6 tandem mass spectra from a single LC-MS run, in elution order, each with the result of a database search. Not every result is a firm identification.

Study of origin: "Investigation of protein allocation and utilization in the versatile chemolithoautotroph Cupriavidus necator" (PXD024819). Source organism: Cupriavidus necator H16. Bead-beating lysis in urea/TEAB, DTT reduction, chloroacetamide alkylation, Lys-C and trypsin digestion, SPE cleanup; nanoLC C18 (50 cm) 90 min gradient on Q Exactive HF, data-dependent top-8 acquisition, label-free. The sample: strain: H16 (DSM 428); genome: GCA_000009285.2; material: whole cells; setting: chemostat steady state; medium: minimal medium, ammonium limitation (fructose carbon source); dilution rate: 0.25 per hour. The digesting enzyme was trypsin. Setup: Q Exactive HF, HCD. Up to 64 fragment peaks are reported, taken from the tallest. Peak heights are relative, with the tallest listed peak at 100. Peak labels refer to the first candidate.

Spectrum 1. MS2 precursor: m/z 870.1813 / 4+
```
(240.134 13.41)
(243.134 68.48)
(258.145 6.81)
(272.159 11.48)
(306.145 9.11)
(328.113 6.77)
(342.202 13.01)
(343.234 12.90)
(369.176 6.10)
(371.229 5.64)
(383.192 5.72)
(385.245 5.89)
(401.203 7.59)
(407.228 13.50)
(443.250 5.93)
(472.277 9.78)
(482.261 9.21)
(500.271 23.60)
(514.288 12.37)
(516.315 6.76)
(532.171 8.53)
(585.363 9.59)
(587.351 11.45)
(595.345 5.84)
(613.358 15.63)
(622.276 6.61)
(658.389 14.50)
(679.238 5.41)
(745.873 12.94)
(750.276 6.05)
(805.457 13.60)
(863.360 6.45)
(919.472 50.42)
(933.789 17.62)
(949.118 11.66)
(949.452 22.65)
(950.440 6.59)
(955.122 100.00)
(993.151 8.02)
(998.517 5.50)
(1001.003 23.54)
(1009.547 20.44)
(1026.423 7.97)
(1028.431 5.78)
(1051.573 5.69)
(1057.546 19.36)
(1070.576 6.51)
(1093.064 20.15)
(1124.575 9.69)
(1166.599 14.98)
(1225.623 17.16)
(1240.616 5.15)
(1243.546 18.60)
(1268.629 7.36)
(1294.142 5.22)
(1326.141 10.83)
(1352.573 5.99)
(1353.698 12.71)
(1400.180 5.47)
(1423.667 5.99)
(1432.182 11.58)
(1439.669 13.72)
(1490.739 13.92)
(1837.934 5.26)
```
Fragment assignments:
516.315: y4
587.351: y5
658.389: y6
805.457: y7
1009.547: y9
1124.575: y10
1225.623: y11
1490.739: y13
745.873: y13 2+
1837.934: y16
919.472: y16 2+
1001.003: y17 2+
1057.546: y18 2+
1093.064: y19 2+
1166.599: y20 2+
1268.629: y22 2+
1326.141: y23 2+
1432.182: y25 2+
955.122: y25 3+
243.134: b2
342.202: b3
443.250: b4
500.271: b5
613.358: b6
1294.142: y23-CH4SO 2+
1400.180: y25-CH4SO 2+
1423.667: y25-NH3 2+
482.261: b5-H2O
595.345: b6-H2O
472.277: a5
585.363: a6
240.134: int(VTG-H2O)
258.145: int(VTG)
272.159: int(TGL)
328.113: int(PDN[+0.9840])
371.229: int(VTGL)
383.192: int(GLPD)
532.171: int(PDN[+0.9840]GM[+15.9949])
679.238: int(PDN[+0.9840]GM[+15.9949]F)
Proposed peptide: IEVTGLPDN[+0.9840]GM[+15.9949]FALYPHLHQTDGFFAAVLER selected as M+2, probable
PTMs: deamidation on N9 and oxidation on M11
Theoretical neutral mass: 3474.6918 Da
Explained intensity: 72%
Organism: Cupriavidus necator
Neutral mass: 3476.696 Da (M+2 peak)

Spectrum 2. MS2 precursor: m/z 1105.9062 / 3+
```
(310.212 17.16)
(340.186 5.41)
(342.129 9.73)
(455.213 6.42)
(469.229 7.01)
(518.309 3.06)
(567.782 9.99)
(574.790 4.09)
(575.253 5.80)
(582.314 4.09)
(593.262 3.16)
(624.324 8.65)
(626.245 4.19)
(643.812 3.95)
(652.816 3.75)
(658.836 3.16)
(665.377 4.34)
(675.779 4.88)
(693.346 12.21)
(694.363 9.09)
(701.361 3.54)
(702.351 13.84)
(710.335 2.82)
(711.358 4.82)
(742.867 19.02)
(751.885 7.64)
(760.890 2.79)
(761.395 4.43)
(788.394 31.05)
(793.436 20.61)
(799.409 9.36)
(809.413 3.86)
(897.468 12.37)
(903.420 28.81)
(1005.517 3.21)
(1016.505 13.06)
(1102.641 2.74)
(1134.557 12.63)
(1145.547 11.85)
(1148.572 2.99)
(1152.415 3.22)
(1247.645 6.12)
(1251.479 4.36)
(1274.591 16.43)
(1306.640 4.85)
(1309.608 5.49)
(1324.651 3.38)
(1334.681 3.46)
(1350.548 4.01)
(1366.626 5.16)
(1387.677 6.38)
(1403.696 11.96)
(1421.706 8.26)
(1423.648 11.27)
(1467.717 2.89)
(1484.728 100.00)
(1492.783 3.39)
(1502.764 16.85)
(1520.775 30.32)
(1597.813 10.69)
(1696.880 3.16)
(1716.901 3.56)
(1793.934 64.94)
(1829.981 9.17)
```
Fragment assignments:
701.361: y5
788.394: y6
903.420: y7
1016.505: y8
1145.547: y9
1274.591: y10
1387.677: y11
1484.728: y12
742.867: y12 2+
1597.813: y13
799.409: y13 2+
1696.880: y14
1793.934: y15
897.468: y15 2+
518.309: b5
665.377: b6
793.436: b7
1005.517: b9
1134.557: b10
567.782: b10 2+
1247.645: b11
624.324: b11 2+
1334.681: b12
1421.706: b13
711.358: b13 2+
1520.775: b14
760.890: b14 2+
809.413: b15 2+
1716.901: b16
1829.981: b17
658.836: b12-H2O 2+
1403.696: b13-H2O
702.351: b13-H2O 2+
1502.764: b14-H2O
751.885: b14-H2O 2+
1492.783: a14
310.212: int(PVL)
340.186: int(PIE)
342.129: int(PDE)
455.213: int(PDEL)
469.229: int(PIEE)
582.314: int(PIEEI)
694.363: int(PHLAFQ)
761.395: b14 2+ isotope
Proposed peptide: VPHLAFQPDELSSVPVLPIEEIN[+0.9840]SSYYLR selected as M+2, probable
PTMs: deamidation on N23
Theoretical neutral mass: 3312.6918 Da
Explained intensity: 86%
Organism: Cupriavidus necator
Neutral mass: 3314.697 Da (M+2 peak)

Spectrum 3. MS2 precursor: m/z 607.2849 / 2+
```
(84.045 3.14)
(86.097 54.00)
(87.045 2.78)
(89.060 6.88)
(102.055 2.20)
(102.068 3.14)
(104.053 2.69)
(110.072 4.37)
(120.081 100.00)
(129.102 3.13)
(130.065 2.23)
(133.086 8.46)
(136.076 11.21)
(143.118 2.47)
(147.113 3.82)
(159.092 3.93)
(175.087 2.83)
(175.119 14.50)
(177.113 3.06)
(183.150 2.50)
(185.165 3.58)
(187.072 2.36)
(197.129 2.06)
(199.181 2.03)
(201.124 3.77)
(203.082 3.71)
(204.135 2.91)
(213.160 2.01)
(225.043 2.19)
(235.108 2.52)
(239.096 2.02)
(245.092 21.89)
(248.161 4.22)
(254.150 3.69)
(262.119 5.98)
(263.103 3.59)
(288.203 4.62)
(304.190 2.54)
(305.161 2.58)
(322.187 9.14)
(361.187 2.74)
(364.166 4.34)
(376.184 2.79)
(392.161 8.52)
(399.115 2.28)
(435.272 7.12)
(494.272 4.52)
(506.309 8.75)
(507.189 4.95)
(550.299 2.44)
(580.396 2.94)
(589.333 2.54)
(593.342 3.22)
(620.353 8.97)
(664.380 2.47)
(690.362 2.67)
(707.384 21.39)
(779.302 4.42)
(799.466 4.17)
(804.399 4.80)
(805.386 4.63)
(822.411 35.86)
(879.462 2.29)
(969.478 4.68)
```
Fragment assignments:
175.119: y1
322.187: y2
435.272: y3
506.309: y4
620.353: y5
707.384: y6
822.411: y7
969.478: y8
245.092: b2
392.161: b3
507.189: b4
779.302: b7
305.161: y2-NH3
690.362: y6-NH3
804.399: y7-H2O
805.386: y7-NH3
364.166: a3
235.108: int(FD-CO)
263.103: int(FD)
86.097: imm(L/I)
120.081: imm(F)
Proposed peptide: FN[-17.0265]FDSNALFR, favoured
Neutral mass: 1212.555 Da

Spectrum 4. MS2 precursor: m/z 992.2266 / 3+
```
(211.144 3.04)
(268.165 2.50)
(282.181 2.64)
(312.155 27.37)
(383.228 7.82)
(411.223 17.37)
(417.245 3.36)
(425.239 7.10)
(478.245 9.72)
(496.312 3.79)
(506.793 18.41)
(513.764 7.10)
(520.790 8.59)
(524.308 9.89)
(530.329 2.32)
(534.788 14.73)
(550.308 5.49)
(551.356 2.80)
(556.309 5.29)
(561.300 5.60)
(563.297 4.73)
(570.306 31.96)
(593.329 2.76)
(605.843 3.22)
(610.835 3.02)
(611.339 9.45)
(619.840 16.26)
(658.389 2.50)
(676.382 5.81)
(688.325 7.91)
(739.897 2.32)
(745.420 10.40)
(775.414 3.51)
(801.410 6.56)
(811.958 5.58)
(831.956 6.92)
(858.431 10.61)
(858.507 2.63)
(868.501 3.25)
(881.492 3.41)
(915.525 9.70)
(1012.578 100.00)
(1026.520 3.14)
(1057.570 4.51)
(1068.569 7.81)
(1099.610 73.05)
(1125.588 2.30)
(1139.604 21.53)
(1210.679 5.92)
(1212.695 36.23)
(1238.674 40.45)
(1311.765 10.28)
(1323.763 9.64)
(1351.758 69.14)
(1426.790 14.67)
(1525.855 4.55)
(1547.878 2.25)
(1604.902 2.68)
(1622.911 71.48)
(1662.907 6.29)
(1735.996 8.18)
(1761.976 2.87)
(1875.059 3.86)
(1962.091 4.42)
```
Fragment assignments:
417.245: y3
530.329: y4
658.389: y5
745.420: y6
858.507: y7
915.525: y8
1012.578: y9
506.793: y9 2+
1099.610: y10
550.308: y10 2+
1212.695: y11
1311.765: y12
1426.790: y13
1525.855: y14
1622.911: y15
811.958: y15 2+
1735.996: y16
868.501: y16 2+
688.325: b6
801.410: b7
858.431: b8
478.245: b9 2+
1068.569: b10
534.788: b10 2+
1139.604: b11
570.306: b11 2+
1238.674: b12
619.840: b12 2+
1351.758: b13
676.382: b13 2+
1547.878: b15
1662.907: b16
831.956: b16 2+
1761.976: b17
881.492: b17 2+
1875.059: b18
1962.091: b19
1604.902: y15-H2O
561.300: b11-H2O 2+
610.835: b12-H2O 2+
1210.679: a12
1323.763: a13
211.144: int(PL)
268.165: int(LGP)
282.181: int(PLA)
312.155: int(PVD)
411.223: int(PVDV)
425.239: int(LPVD)
524.308: int(PVDVL)
611.339: int(PVDVLS)
Proposed peptide: LRESSDLGPLAVLPVDVLSPGLSQLLER selected as M+1, secure
PTMs: none
Theoretical neutral mass: 2972.6546 Da
Explained intensity: 92%
Neutral mass: 2973.658 Da (M+1 peak)

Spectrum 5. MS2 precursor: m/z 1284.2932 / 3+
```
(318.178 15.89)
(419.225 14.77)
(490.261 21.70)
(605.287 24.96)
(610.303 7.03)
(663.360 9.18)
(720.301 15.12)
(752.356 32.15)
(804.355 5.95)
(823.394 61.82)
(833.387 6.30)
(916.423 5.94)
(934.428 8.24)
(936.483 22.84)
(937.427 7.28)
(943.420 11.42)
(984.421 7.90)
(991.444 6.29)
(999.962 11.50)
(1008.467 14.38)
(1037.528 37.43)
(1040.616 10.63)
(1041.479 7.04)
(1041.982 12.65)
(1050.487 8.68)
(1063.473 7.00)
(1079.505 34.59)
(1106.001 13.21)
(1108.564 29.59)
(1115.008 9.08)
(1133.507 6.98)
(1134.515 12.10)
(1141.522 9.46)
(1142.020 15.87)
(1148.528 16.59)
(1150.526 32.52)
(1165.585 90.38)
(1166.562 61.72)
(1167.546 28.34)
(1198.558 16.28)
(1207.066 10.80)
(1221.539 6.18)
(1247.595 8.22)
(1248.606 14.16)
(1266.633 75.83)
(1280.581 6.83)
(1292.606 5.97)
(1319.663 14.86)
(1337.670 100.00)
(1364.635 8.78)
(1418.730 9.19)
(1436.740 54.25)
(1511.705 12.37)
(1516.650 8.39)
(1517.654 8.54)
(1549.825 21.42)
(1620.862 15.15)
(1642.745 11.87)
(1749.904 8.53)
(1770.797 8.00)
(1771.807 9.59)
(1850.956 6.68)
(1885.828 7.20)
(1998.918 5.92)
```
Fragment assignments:
318.178: y4
419.225: y5
490.261: y6
605.287: y7
752.356: y8
936.483: y10
1037.528: y11
1108.564: y12
1165.585: y13
1266.633: y14
1337.670: y15
1436.740: y16
1549.825: y17
1620.862: y18
1749.904: y19
1850.956: y20
663.360: b7
823.394: b8
937.427: b9
1008.467: b10
1079.505: b11
1364.635: b14
1511.705: b15
1642.745: b16
1770.797: b17
1885.828: b18
943.420: b18 2+
1998.918: b19
999.962: b19 2+
1050.487: b20 2+
1115.008: b21 2+
1150.526: b22 2+
1207.066: b23 2+
1319.663: y15-H2O
1418.730: y16-H2O
991.444: b10-NH3
1148.528: b12-H2O
1041.479: b20-H2O 2+
1041.982: b20-NH3 2+
1106.001: b21-H2O 2+
1141.522: b22-H2O 2+
1142.020: b22-NH3 2+
1198.558: b23-NH3 2+
1247.595: b24-H2O 2+
720.301: int(PTFMQD)
1771.807: b17 isotope
Proposed peptide: AQGAVHVC[+57.0215]NAASPTFMQDLTEALVATGATIAFDATGGGK selected as M+2, secure
PTMs: carbamidomethylation on C8
Theoretical neutral mass: 3847.8509 Da
Explained intensity: 82%
Organism: Cupriavidus necator
Neutral mass: 3849.858 Da (M+2 peak)

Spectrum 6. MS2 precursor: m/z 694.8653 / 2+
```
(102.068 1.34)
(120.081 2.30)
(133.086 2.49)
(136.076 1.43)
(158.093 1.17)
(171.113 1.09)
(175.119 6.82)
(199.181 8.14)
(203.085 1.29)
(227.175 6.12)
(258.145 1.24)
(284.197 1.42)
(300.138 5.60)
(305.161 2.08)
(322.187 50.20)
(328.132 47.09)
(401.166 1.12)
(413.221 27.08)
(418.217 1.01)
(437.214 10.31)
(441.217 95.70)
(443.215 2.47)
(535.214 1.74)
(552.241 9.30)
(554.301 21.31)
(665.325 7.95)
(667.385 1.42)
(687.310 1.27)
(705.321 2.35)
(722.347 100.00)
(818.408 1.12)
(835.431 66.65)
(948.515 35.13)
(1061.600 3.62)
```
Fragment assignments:
175.119: y1
322.187: y2
437.214: y3
552.241: y4
665.325: y5
722.347: y6
835.431: y7
418.217: y7 2+
948.515: y8
1061.600: y9
328.132: b3
441.217: b4
554.301: b5
667.385: b6
158.093: y1-NH3
305.161: y2-NH3
535.214: y4-NH3
705.321: y6-NH3
818.408: y7-NH3
300.138: a3
413.221: a4
171.113: int(IG)
199.181: int(LL-CO)
227.175: int(LL)
284.197: int(LIG)
401.166: int(GIDD)
120.081: imm(F)
Proposed peptide: C[+39.9949]ALLLIGIDDFR, favoured
Neutral mass: 1387.716 Da